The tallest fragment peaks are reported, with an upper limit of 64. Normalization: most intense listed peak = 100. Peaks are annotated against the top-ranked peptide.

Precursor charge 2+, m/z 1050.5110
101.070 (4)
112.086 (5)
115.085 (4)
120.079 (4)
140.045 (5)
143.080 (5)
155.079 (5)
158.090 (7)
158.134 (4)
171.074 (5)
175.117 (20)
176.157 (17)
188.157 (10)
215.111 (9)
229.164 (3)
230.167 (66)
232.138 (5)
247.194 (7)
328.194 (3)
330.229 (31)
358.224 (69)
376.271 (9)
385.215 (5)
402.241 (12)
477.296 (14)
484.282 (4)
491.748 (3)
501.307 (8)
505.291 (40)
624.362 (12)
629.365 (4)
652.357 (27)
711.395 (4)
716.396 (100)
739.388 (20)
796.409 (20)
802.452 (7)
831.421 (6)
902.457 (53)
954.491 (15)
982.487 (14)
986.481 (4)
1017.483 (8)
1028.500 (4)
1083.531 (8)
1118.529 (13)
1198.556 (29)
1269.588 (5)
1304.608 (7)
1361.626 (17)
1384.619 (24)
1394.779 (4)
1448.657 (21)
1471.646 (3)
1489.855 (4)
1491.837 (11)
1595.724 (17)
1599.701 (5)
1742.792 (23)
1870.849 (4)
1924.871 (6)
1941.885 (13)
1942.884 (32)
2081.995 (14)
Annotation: {"immonium Q": 101.070, "immonium R-NH3": 112.086, "immonium F": 120.079, "y(1)-NH3": 158.090, "y(1)": 175.117, "y(2)-NH3": 215.111, "whole tag": 230.167, "y(2)": 232.138, "y(3)-NH3": 328.194, "a(1)": 330.229, "b(1)": 358.224, "y(4)-NH3": 385.215, "y(4)": 402.241, "a(2)": 477.296, "y(5)-NH3": 484.282, "y(5)": 501.307, "b(2)": 505.291, "a(3)": 624.362, "y(6)": 629.365, "b(3)": 652.357, "a(4)": 711.395, "y(7)": 716.396, "b(4)": 739.388, "b(5)": 796.409, "y(8)": 831.421, "y(9)": 902.457, "a(6)": 954.491, "b(6)": 982.487, "y(10)": 1017.483, "b(7)": 1083.531, "y(11)": 1118.529, "b(8)": 1198.556, "b(9)": 1269.588, "y(12)": 1304.608, "y(13)": 1361.626, "b(10)": 1384.619, "y(14)": 1448.657, "b(11)": 1471.646, "y(15)": 1595.724, "b(12)": 1599.701, "y(16)": 1742.792}
Hits:
* [+229.1629]-QFFSGWTDADSQVGLGR [very strong, 99%]
Share of listed intensity explained: 81%; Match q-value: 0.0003

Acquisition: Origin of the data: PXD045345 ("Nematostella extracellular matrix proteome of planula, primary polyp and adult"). Material from Nematostella vectensis was analysed. Sample details: material: decellularized mesoglea (extracellular matrix). Proteins were cut into peptides with trypsin. Instrument of acquisition: Q Exactive.